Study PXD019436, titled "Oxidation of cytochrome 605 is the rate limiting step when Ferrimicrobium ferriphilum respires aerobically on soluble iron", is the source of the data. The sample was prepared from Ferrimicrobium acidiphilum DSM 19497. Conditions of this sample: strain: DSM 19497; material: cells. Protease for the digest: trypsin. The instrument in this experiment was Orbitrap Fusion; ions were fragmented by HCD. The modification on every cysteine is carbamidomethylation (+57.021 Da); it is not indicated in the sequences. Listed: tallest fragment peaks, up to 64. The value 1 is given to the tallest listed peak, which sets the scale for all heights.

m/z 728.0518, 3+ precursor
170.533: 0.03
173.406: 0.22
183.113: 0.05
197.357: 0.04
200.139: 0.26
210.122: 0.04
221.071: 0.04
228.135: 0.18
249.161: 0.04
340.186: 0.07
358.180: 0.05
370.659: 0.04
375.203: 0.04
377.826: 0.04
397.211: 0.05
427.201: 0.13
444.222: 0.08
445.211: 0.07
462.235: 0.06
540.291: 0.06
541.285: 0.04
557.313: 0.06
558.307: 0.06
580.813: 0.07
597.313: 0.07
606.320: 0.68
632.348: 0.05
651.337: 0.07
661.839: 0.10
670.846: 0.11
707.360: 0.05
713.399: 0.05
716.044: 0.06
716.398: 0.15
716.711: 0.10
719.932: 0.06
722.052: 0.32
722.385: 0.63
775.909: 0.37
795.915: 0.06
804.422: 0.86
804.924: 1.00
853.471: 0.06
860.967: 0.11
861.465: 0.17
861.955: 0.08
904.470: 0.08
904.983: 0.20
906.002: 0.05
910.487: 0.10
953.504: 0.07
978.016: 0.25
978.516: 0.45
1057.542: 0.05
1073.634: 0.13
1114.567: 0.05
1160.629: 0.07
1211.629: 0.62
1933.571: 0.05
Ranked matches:
* QVFSIGPLEPGFGHSVGNALR: 0.99
Molecular formula: C99H152N28O28
Theoretical neutral mass: 2181.1331 Da
Mass error: +0.2 ppm
Organism: Ferrimicrobium acidiphilum
Order not shown by the fragments: Q1-V2, P7-L8, S15-R21
Peak labels:
mz,ion
200.139,a2
210.122,b2-H2O
228.135,b2
340.186,internal PLE
358.180,b3-NH3
375.203,b3
397.211,internal GPLE
444.222,b4-H2O
445.211,b4-NH3
462.235,b4
557.313,b5-H2O
597.313,y12-H2O^2+
606.320,y12^2+
632.348,b6
661.839,y13-H2O^2+
670.846,y13^2+
716.398,y7
722.052,parent-H2O^3+
722.385,parent-NH3^3+
775.909,y15^2+
795.915,y16-NH3^2+
804.422,y16^2+
804.924,y16^2+ M+1
853.471,y8
860.967,y17^2+
861.465,y17^2+ M+1
904.470,y18^2+
910.487,y9
953.504,b9-H2O
978.016,y19^2+
978.516,y19^2+ M+1
1057.542,y10
1114.567,y11
1211.629,y12